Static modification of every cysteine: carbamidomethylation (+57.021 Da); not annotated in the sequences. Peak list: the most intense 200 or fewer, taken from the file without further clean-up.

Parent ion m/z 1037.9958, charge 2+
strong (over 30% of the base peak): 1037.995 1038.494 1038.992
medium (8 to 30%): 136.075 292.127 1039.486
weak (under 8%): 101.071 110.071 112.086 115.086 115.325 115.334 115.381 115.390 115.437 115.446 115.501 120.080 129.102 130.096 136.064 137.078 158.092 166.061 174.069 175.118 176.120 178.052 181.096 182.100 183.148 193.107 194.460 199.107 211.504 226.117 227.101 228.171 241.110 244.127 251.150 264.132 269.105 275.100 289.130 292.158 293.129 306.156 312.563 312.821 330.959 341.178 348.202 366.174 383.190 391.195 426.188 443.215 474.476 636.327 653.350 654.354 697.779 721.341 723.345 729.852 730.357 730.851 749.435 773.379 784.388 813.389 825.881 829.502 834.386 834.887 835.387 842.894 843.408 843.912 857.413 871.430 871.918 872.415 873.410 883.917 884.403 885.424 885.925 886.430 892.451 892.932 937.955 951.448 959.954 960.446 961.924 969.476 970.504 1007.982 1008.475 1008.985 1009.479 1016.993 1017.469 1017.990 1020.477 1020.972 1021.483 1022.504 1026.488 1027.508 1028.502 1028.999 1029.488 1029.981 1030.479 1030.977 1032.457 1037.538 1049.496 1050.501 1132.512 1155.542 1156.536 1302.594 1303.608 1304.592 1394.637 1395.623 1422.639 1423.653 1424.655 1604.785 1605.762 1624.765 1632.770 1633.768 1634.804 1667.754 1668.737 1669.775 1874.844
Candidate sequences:
* YQVPERFEGGQMPLHMR, 99%
Chemical formula: C91H139N27O25S2
Precursor error: -5.1 ppm
Matched intensity: 86%
Bond coverage: 12 of 16
Organism: Streptomyces coelicolor
Residues the ladder does not order: Y1-Q2, P4-E5, G10-Q11, P13-L14
Assigned peaks:
| m/z | ion |
|---|---|
| 175.118 | y1+ |
| 306.156 | y2+ |
| 443.215 | y3+ |
| 653.350 | y5+ |
| 784.388 | y6+ |
| 969.476 | y8+ |
| 1026.488 | y9+ |
| 1155.542 | y10+ |
| 1302.594 | y11+ |
| 729.852 | y12++ |
| 842.894 | y14++ |
| 292.127 | b2+ |
| 391.195 | b3+ |
| 773.379 | b6+ |
| 1049.496 | b8+ |
| 1422.639 | b12+ |
| 1632.770 | b14+ |
| 885.424 | b15++ |
| 158.092 | y1-NH3+ |
| 289.130 | y2-NH3+ |
| 426.188 | y3-NH3+ |
| 636.327 | y5-NH3+ |
| 721.341 | y12-NH3++ |
| 1667.754 | y14-NH3+ |
| 834.386 | y14-NH3++ |
| 883.917 | y15-NH3++ |
| 275.100 | b2-NH3+ |
| 1032.457 | b8-NH3+ |
| 264.132 | a2+ |
| 1394.637 | a12+ |
| 1604.785 | a14+ |
| 1029.488 | precursor-NH3++ |
| 1037.995 | precursor++ |
| 199.107 | internal PE-CO |
| 227.101 | internal PE |
| 241.110 | internal HM-CO |
| 251.150 | internal LH |
| 269.105 | internal HM |
| 348.202 | internal PLH |
| 101.071 | immonium Q |
| 110.071 | immonium H |
| 112.086 | immonium R-NH3 |
| 120.080 | immonium F |
| 136.075 | immonium Y |
| 137.078 | immonium Y 13C |
| 176.120 | y1+ 13C |
| 293.129 | b2+ 13C |
| 654.354 | y5+ 13C |
| 730.357 | y12++ 13C |
| 834.887 | y14-NH3++ 13C |
| 835.387 | y14-NH3++ 13C2 |
| 885.925 | b15++ 13C |
| 886.430 | b15++ 13C2 |
| 1029.981 | precursor-NH3++ 13C |
| 1030.479 | precursor-NH3++ 13C2 |
| 1030.977 | precursor-NH3++ 13C3 |
| 1038.494 | precursor++ 13C |
| 1038.992 | precursor++ 13C2 |
| 1039.486 | precursor++ 13C3 |
| 1050.501 | b8+ 13C |
| 1156.536 | y10+ 13C |
| 1303.608 | y11+ 13C |
| 1423.653 | b12+ 13C |
| 1424.655 | b12+ 13C2 |
| 1633.768 | b14+ 13C |

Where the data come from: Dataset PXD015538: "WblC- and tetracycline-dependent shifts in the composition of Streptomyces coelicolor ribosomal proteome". The sample was sourced from Streptomyces coelicolor A3(2). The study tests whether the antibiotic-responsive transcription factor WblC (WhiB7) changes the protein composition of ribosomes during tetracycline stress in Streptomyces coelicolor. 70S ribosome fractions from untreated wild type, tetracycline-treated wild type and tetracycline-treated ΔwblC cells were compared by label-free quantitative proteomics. Sample details: strain: A3(2); material: 70S ribosome fraction; genotype: wblC deletion mutant; treatment: tetracycline; dose: 0.25 µg/ml; time: 2 h. Protease: trypsin. Mass spectrometer Q Exactive, fragmentation HCD.